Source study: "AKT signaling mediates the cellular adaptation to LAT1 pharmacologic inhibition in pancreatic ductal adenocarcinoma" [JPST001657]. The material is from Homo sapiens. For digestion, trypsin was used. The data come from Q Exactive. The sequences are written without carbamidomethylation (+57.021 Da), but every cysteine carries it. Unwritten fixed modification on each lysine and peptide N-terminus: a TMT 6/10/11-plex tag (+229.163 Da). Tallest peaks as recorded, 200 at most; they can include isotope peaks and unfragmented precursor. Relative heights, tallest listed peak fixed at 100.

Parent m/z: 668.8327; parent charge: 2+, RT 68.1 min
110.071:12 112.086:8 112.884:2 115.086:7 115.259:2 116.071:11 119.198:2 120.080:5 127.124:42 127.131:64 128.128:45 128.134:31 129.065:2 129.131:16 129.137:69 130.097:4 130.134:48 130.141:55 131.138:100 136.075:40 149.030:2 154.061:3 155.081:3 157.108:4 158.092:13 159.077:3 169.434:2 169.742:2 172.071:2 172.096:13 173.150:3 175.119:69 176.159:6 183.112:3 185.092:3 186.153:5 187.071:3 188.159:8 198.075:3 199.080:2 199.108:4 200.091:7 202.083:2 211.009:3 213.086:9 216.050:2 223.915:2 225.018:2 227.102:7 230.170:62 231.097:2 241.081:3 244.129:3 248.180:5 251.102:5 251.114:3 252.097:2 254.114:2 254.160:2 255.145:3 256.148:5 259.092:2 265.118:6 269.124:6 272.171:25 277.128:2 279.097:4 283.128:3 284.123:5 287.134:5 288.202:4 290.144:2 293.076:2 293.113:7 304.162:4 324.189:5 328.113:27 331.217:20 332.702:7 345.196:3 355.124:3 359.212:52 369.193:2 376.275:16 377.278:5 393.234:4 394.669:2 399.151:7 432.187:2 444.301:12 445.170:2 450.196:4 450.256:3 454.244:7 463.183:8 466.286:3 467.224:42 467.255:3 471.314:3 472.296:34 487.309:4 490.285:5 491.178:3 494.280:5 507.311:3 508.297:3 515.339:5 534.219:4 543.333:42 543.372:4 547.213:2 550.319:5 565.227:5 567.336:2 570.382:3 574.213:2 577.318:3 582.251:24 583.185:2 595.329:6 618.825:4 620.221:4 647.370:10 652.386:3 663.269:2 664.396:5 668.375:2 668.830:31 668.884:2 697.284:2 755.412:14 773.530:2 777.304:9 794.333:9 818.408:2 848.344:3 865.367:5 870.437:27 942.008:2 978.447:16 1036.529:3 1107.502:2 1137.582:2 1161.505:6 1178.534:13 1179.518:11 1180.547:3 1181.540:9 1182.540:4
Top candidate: EIAPDDYER
Confidence: almost certain
Next best: none close
Modifications: only the fixed ones | Molecular formula: C55[13C]4H90N13[15N]O21 | Matched intensity: 72% | Backbone bonds with an ion: 8 of 8 | Taxon: Homo sapiens
Peaks accounted for: 112.086: R-NH3 immonium, 127.124: tag reporter, 127.131: tag reporter, 128.128: tag reporter, 128.134: tag reporter, 129.131: tag reporter, 129.137: tag reporter, 130.134: tag reporter, 130.141: tag reporter, 131.138: tag reporter, 136.075: Y immonium, 157.108: y1-H2O, 158.092: y1-NH3, 175.119: y1, 185.092: internal PD-CO, 213.086: internal PD, 230.170: intact tag, 251.102: internal DY-CO, 265.118: internal YE-CO, 279.097: internal DY, 284.123: internal APD, 287.134: y2-NH3, 293.113: internal YE, 304.162: y2, 328.113: internal PDD, 331.217: a1, 359.212: b1, 399.151: internal APDD, 444.301: a2, 450.196: y3-NH3, 467.224: y3, 472.296: b2, 491.178: internal PDDY, 515.339: a3, 543.333: b3, 565.227: y4-NH3, 582.251: y4, 620.221: internal PDDYE, 668.830: precursor(2+), 697.284: y5, 755.412: b5, 777.304: y6-NH3, 794.333: y6, 848.344: y7-NH3, 865.367: y7, 870.437: b6, 978.447: y8